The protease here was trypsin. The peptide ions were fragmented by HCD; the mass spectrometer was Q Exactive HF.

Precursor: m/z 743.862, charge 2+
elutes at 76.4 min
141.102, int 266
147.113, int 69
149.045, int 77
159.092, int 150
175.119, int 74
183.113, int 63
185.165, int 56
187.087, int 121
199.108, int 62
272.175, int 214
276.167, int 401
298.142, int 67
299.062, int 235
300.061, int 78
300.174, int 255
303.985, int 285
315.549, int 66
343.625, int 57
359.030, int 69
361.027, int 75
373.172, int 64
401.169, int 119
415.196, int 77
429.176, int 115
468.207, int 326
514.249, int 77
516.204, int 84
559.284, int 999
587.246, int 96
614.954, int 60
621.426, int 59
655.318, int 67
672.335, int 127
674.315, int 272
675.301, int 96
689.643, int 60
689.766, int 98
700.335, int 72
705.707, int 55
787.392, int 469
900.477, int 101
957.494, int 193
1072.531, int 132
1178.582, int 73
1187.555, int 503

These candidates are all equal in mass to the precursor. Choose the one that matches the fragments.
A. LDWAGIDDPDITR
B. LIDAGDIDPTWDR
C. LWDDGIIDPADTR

C: LWDDGIIDPADTR.

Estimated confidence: very strong, 99%
Assigned peaks:
559.284,y(5)
1187.555,y(11)
787.392,y(7)
276.167,y(2)
674.315,y(6)
300.174,b(2)
272.175,a(2)
957.494,y(9)
159.092,immonium W
1072.531,y(10)
672.335,a(6)
401.169,int DDGI
900.477,y(8)
587.246,b(5)
415.196,b(3)
175.119,y(1)
700.335,b(6)